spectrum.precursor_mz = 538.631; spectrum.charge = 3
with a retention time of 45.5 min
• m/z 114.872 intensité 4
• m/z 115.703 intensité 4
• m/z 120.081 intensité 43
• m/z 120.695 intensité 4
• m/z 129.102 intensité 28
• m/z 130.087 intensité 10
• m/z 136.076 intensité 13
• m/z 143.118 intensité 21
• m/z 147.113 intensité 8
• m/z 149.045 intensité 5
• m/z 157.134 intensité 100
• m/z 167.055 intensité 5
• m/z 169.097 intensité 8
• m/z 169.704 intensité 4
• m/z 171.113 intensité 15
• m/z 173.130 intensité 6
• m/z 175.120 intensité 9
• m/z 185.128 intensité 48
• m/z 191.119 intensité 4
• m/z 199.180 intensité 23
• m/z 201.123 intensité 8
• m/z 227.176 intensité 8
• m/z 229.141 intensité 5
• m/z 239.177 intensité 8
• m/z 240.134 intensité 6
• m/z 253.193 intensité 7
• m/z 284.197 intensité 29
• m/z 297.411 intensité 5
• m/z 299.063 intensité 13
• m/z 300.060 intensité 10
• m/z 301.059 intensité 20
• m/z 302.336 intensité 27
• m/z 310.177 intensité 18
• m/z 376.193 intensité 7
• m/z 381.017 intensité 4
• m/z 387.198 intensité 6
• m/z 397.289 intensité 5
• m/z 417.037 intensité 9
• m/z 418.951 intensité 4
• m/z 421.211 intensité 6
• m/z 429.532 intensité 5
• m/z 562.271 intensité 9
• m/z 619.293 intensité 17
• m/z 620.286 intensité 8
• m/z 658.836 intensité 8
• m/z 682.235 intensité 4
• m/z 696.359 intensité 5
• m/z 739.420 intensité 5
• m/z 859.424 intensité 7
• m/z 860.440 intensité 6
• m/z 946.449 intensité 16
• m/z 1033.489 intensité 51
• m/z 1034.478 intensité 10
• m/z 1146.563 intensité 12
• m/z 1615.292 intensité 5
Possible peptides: {"ALLGLISSYEKEYK": "99%"}
Theoretical neutral mass: 1612.8712 Da
Share of listed intensity explained: 60%
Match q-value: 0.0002
From protein: Dynamin GTPase (QR46_4229, A0A132NNZ5)
Protein's organism: Giardia duodenalis
Identified fragments:
  147.113 y1
  310.177 y2
  696.359 y5
  859.424 y6
  946.449 y7
  1033.489 y8
  1146.563 y9
  658.836 y11 2+
  185.128 b2
  129.102 y1-H2O
  130.087 y1-NH3
  421.211 y3-H2O
  157.134 a2
  143.118 int(LG-CO)
  171.113 int(LG)
  173.130 int(IS-CO)
  199.180 int(LL-CO)
  201.123 int(IS)
  227.176 int(LL)
  284.197 int(LLG)
  136.076 imm(Y)

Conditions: The biological material was derived from Giardia duodenalis assemblage B. Conditions of this sample: strain: WBC6; material: trophozoites; genotype: wild type (untransfected); medium: modified TYI-S-33. Proteins were proteolysed with trypsin. MS/MS on Q Exactive HF, fragmentation by HCD.